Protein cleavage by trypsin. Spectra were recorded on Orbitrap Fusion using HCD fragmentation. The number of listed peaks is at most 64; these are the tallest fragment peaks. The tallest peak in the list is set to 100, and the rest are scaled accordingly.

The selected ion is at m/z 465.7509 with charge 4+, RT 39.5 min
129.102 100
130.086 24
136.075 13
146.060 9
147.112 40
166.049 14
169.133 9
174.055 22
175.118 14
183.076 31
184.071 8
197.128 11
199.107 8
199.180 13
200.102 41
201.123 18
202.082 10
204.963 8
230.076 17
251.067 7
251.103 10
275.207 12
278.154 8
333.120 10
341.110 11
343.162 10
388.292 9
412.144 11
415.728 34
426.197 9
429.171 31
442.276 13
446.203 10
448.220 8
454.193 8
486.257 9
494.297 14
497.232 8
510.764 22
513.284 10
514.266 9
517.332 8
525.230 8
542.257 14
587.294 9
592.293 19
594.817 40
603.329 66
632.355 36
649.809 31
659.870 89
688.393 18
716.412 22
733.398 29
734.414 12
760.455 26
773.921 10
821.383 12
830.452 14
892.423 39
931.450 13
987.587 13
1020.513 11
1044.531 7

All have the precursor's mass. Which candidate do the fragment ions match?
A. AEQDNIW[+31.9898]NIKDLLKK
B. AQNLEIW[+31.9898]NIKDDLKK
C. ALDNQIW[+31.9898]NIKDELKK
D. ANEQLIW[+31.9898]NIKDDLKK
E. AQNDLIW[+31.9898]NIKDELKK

E, i.e. AQNDLIW[+31.9898]NIKDELKK.

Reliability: probable, 90%
Explained peaks: 129.102: y(1)-H2O, 130.086: y(1)-NH3, 147.112: y(1), 183.076: b(2)-NH3, 200.102: b(2), 202.082: int ND-CO, 230.076: int ND, 275.207: y(2), 333.120: int W[+31.9898]N, 343.162: int NDL, 388.292: y(3), 412.144: b(4)-NH3, 429.171: b(4), 446.203: int IW[+31.9898]N, 486.257: int IKDE, 494.297: y(8)^2, 517.332: y(4), 525.230: b(5)-NH3, 542.257: b(5), 594.817: y(9)-NH3^2, 603.329: y(9)^2, 632.355: y(5), 659.870: y(10)^2, 716.412: y(11)^2, 760.455: y(6), 773.921: y(12)^2, 987.587: y(8)